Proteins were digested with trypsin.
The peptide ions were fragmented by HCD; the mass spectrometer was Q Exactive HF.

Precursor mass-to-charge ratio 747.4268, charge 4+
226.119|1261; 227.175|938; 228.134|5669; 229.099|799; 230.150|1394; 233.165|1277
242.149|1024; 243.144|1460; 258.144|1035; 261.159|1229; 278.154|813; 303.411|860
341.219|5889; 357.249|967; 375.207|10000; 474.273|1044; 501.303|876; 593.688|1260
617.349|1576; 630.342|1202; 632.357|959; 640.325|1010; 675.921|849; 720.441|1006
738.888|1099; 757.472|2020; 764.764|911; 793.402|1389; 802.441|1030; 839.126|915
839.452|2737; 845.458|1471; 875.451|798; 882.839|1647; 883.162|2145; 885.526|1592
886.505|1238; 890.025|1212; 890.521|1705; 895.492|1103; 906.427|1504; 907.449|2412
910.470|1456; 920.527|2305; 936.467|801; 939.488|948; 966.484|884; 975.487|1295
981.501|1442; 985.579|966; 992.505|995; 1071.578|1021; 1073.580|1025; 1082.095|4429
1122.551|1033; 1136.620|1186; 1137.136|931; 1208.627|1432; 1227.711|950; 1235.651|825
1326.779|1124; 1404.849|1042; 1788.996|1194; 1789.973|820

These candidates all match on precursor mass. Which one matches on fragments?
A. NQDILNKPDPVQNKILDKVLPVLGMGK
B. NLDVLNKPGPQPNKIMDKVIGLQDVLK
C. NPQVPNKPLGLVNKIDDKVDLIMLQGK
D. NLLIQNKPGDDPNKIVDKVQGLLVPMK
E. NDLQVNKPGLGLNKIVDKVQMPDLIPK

The answer is NLLIQNKPGDDPNKIVDKVQGLLVPMK, option D. Matched ions (b and y): 2 for A, 5 for B, 2 for C, 17 for D and 3 for E.

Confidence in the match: firm, 99%
Labelled peaks: 227.175 = internal LL, 228.134 = b2, 229.099 = internal PM, 242.149 = internal IQ, 243.144 = internal NK, 278.154 = y2, 341.219 = b3, 375.207 = y3, 474.273 = y4, 593.688 = y16+++, 720.441 = y13++, 757.472 = y7, 802.441 = y22+++, 882.839 = y24+++, 885.526 = y8, 890.025 = y16++, 890.521 = y16++ isotope, 920.527 = y25+++, 1073.580 = y20-NH3++, 1082.095 = y20++, 1137.136 = y21-H2O++, 1208.627 = b11, 1227.711 = y11, 1326.779 = y12